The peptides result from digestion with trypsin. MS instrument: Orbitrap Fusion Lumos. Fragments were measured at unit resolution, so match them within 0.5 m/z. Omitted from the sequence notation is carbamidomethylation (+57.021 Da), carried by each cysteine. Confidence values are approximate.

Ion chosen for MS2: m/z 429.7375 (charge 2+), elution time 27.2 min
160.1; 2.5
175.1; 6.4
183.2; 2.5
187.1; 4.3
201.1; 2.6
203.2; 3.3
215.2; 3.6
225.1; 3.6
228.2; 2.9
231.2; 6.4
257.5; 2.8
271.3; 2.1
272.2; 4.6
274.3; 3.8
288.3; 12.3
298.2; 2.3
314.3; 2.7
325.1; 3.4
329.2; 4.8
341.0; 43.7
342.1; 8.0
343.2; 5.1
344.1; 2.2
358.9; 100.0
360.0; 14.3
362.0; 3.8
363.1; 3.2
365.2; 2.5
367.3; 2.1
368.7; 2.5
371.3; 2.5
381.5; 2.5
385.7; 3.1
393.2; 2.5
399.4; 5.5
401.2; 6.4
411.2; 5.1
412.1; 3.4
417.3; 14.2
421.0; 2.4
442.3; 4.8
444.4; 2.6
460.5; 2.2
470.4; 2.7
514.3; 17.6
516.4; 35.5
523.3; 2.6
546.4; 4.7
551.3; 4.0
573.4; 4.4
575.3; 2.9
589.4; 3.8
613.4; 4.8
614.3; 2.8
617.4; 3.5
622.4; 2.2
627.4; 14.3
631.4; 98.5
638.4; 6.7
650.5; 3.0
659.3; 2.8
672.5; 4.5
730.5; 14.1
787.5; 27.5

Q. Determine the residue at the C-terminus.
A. The residue is arginine (R).

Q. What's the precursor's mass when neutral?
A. 857.460 Da, found by subtracting 1.00728 from the m/z and multiplying the difference by 2.

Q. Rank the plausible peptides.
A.
1. AGVDVEIR [high, 98%]

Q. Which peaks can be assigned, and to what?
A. y1 at 175.1; y2 at 288.3; y3 at 417.3; y4 at 516.4; y5 at 631.4; y6 at 730.5; y7 at 787.5; b3 at 228.2; b5 at 442.3; y5-H2O at 613.4; b4-H2O at 325.1